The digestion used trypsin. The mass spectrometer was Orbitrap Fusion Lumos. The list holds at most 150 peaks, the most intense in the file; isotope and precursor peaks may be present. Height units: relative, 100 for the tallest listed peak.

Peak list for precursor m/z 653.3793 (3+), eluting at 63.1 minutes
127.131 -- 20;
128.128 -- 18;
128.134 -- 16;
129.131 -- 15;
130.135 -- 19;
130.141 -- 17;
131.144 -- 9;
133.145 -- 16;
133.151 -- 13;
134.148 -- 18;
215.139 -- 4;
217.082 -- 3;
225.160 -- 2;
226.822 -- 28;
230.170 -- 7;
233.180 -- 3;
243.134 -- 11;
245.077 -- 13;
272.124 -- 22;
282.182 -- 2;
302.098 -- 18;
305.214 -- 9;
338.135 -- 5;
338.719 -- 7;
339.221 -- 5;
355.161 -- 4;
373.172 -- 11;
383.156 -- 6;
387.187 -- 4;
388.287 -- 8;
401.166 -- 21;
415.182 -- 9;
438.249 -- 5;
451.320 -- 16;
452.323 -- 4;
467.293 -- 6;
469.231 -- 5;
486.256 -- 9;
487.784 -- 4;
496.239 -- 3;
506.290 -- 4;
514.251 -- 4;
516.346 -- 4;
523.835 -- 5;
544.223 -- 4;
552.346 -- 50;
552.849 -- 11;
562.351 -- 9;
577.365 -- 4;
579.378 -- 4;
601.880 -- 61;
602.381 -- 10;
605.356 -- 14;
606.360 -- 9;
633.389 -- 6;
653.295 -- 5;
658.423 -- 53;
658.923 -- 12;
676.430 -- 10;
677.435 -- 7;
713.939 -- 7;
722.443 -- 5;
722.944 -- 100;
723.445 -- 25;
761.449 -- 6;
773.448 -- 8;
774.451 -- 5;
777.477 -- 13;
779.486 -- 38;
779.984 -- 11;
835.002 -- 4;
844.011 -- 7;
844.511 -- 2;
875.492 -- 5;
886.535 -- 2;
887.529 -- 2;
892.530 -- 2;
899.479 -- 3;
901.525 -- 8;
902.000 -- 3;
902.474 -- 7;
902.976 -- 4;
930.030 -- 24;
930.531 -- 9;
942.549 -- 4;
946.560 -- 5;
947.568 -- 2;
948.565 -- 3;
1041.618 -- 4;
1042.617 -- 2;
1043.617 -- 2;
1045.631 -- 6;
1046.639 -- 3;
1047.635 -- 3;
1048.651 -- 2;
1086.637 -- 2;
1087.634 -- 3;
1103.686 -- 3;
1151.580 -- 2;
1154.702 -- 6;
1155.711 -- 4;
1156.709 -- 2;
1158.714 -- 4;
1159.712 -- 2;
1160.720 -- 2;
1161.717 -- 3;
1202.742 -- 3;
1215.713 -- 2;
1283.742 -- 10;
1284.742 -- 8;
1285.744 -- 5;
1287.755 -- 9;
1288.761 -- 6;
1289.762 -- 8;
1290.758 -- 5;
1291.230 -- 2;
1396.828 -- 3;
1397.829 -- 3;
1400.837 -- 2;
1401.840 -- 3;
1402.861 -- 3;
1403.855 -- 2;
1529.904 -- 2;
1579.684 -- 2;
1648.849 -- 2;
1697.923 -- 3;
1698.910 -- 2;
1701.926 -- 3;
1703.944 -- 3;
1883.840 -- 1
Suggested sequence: VGDEIEIVGIRPTQK(tmtpro) (very high, 98%)
Modifications: a TMTpro tag on K15; Error: -0.4 ppm; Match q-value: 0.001; Organism: Bdellovibrio bacteriovorus; Observed mass: 1957.116 Da
Fragment annotation: 127.13 [tag reporter]; 128.13 [tag reporter]; 128.13 [tag reporter]; 129.13 [tag reporter]; 130.14 [tag reporter]; 130.14 [tag reporter]; 131.14 [tag reporter]; 133.15 [tag reporter]; 133.15 [tag reporter]; 134.15 [tag reporter]; 215.14 [int EI-CO]; 217.08 [int DE-CO]; 243.13 [int EI]; 245.08 [int DE]; 272.12 [b3+]; 302.10 [int GDE]; 305.21 [whole tag]; 373.17 [a4+]; 383.16 [b4-H2O+]; 401.17 [b4+]; 415.18 [int GDEI]; 451.32 [y1+]; 452.32 [y1+ 13C]; 467.29 [y5++]; 486.26 [a5+]; 496.24 [b5-H2O+]; 514.25 [b5+]; 523.84 [y6++]; 552.35 [y7++]; 552.85 [y7++ 13C]; 562.35 [y2-NH3+]; 579.38 [y2+]; 601.88 [y8++]; 602.38 [y8++ 13C]; 658.42 [y9++]; 658.92 [y9++ 13C]; 713.94 [y10-H2O++]; 722.94 [y10++]; 723.45 [y10++ 13C]; 777.48 [y4+]; 779.49 [y11++]; 779.98 [y11++ 13C]; 835.00 [y12-H2O++]; 844.01 [y12++]; 844.51 [y12++ 13C]; 901.53 [y13++]; 930.03 [y14++]; 930.53 [y14++ 13C]; 1103.69 [y7+]